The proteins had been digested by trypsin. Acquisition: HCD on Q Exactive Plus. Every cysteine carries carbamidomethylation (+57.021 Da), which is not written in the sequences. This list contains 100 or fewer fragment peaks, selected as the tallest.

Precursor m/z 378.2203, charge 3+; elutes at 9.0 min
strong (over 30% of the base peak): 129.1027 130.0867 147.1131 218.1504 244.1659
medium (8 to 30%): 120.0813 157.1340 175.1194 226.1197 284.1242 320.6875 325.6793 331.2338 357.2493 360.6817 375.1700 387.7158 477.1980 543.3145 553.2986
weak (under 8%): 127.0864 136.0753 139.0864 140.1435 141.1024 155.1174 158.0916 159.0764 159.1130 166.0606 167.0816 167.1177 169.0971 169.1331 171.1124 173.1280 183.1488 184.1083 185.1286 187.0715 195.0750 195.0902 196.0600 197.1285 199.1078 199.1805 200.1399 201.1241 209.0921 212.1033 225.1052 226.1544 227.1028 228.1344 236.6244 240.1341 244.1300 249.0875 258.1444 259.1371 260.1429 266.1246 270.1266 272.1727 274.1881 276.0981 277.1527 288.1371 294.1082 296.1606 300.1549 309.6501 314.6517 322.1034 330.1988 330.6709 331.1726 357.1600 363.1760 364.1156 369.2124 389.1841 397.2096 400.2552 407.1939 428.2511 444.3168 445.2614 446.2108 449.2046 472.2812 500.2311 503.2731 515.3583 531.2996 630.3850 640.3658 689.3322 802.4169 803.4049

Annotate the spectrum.
y1 147.1131
y2 218.1504
y3 331.2338
y4 444.3168
y5 515.3583
y6 630.3850
y8++ 445.2614
b2 244.1300
b3 375.1700
b4 503.2731
b5++ 309.6501
b6 689.3322
b7 802.4169
y1-H2O 129.1027
y1-NH3 130.0867
y2-H2O 200.1399
y2-NH3 201.1241
b2-H2O 226.1197
b2-NH3 227.1028
b3-H2O 357.1600
internal DAI 300.1549
internal KDAI 428.2511
internal MKDA 446.2108

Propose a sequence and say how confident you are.
DKMKDAIIAK
ID confidence: confident
Also possible: -

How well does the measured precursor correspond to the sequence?
The mass error is +6.1 ppm, as the calculated m/z is 378.2180.